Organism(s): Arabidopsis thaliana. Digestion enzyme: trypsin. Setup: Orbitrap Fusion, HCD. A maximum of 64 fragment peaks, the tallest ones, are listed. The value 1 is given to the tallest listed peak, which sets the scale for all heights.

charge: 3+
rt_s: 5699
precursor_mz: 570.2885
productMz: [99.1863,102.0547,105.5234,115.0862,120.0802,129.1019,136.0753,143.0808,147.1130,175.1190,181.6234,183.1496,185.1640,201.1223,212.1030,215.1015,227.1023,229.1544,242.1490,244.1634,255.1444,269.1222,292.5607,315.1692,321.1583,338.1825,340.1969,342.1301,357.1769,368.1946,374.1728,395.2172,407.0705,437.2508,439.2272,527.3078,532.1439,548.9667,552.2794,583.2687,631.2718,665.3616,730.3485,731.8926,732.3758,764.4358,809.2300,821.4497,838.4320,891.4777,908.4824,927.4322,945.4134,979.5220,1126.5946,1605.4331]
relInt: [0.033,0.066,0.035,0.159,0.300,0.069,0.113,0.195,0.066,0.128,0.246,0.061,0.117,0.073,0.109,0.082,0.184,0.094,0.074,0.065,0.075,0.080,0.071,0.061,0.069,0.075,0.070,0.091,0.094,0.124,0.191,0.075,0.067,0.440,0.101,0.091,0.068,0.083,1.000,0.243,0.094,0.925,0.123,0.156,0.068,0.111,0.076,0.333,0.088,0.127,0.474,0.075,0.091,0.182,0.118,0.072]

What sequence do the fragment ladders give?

The 3+ precursor at m/z 570.2885 corresponds to a neutral mass of 1707.844 Da.

y ladder, starting at 19.018 for water plus a proton, read from the C-terminus:
y1 175.1190: +156.1012 = R
y2 338.1825: +163.0635 = Y
y3 437.2508: +99.0683 = V
y4 552.2794: +115.0286 = D
y5 665.3616: +113.0822 = L/I
y6 764.4358: +99.0742 = V
y7 821.4497: +57.0139 = G
y8 908.4824: +87.0327 = S
y9 979.5220: +71.0396 = A
y10 1126.5946: +147.0726 = F
Last y -> MH+ (whole peptide): 582.26 = residues left unassigned

Stepping through the b ions from the N-terminus, beginning from a proton (1.007):
b2 143.0808: +142.0735 = possibly A + A
b3 242.1490: +99.0682 = V
b4 357.1769: +115.0279 = D
b6 583.2687: +226.0918 = a mass that would fit E + P
b7 730.3485: +147.0798 = F

From these steps alone: <gap 142.0735>VD<gap 226.0918>FASGVLDVYR. Leu and Ile weigh the same, so both are written L.

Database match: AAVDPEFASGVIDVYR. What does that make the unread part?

AA weighs 142.074, for the gap of 142.0735.
PE weighs 226.095, for the gap of 226.0918.
Its calculated mass is 1707.847 Da, and the precursor gives 1707.844.

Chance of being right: 0.99
Fragment assignments: 175.1190 -> y1, 338.1825 -> y2, 437.2508 -> y3, 552.2794 -> y4, 665.3616 -> y5, 764.4358 -> y6, 821.4497 -> y7, 908.4824 -> y8, 979.5220 -> y9, 1126.5946 -> y10, 143.0808 -> b2, 242.1490 -> b3, 357.1769 -> b4, 583.2687 -> b6, 730.3485 -> b7, 321.1583 -> y2-NH3, 927.4322 -> b10-H2O, 115.0862 -> a2, 215.1015 -> int VD, 227.1023 -> int PE, 315.1692 -> int ASGV, 342.1301 -> int DPE, 374.1728 -> int PEF, 102.0547 -> Imm-E, 120.0802 -> Imm-F, 136.0753 -> Imm-Y